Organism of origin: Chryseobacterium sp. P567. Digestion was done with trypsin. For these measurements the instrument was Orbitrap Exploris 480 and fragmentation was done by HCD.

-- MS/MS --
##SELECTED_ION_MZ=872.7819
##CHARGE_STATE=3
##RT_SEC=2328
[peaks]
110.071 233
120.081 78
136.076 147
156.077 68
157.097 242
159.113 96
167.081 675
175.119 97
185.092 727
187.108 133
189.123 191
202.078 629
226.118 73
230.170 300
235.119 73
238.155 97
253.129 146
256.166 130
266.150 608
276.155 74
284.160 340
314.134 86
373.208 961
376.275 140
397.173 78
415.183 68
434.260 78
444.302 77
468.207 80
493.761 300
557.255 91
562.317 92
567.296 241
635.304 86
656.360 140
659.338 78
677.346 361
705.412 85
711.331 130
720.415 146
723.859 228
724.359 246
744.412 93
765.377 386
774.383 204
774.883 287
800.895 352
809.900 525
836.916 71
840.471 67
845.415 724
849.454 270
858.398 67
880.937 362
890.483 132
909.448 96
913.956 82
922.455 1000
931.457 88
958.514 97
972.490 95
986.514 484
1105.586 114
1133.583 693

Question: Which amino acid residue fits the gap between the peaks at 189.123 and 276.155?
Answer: A difference of 87.032 is observed; it matches serine (S), residue mass 87.032.

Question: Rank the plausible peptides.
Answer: (tmt)-TIFEEHFPSETAAATVPSVPSVA
P(correct): 99%
Close rivals: none

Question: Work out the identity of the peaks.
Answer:
110.071  imm. H
120.081  imm. F
157.097  internal PS-CO
159.113  internal SV-CO
167.081  internal PS-H2O
185.092  internal PS
187.108  internal SV
189.123  y2
230.170  tag ion
266.150  internal VPS-H2O
276.155  y3
284.160  internal VPS
314.134  internal PSE
373.208  y4
415.183  internal PSET
444.302  b2
493.761  b6++
557.255  internal PSETAA
567.296  b7++
656.360  y7
659.338  b9++
720.415  b4
723.859  b10++
724.359  b10++ isotope
765.377  b11-H2O++
774.383  b11++
774.883  b11++ isotope
800.895  b12-H2O++
809.900  b12++
845.415  b13++
849.454  b5
880.937  b14++
922.455  b15-H2O++
931.457  b15++
958.514  a6
986.514  b6
1105.586  a7
1133.583  b7